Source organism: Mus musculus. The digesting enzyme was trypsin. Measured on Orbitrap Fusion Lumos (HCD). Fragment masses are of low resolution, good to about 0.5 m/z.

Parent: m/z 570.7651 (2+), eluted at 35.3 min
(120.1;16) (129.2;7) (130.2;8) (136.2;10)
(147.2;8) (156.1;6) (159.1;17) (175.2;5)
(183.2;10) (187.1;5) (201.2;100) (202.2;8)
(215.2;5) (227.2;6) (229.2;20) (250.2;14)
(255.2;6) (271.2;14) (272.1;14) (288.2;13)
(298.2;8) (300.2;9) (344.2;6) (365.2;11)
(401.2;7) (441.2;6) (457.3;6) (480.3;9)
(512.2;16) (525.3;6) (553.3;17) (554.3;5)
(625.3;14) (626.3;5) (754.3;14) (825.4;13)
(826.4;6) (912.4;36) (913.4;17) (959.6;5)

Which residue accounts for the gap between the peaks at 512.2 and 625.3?
Gap 113.1: leucine or isoleucine (L/I), residue mass 113.1.

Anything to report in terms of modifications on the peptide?
Nope.

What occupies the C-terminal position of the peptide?
Lysine (K)

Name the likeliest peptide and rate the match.
1) DLSAELFDCK (prob. 99%)

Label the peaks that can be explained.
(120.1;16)[immonium F] (129.2;7)[y1-H2O] (130.2;8)[y1-NH3] (136.2;10)[unassigned]
(147.2;8)[y1] (156.1;6)[unassigned] (159.1;17)[unassigned] (175.2;5)[unassigned]
(183.2;10)[unassigned] (187.1;5)[unassigned] (201.2;100)[a2] (202.2;8)[unassigned]
(215.2;5)[unassigned] (227.2;6)[unassigned] (229.2;20)[b2] (250.2;14)[y2]
(255.2;6)[unassigned] (271.2;14)[unassigned] (272.1;14)[unassigned] (288.2;13)[a3]
(298.2;8)[b3-H2O] (300.2;9)[unassigned] (344.2;6)[unassigned] (365.2;11)[y3]
(401.2;7)[unassigned] (441.2;6)[unassigned] (457.3;6)[unassigned] (480.3;9)[unassigned]
(512.2;16)[y4] (525.3;6)[unassigned] (553.3;17)[unassigned] (554.3;5)[unassigned]
(625.3;14)[y5] (626.3;5)[y5 M+1] (754.3;14)[y6] (825.4;13)[y7]
(826.4;6)[y7 M+1] (912.4;36)[y8] (913.4;17)[y8 M+1] (959.6;5)[unassigned]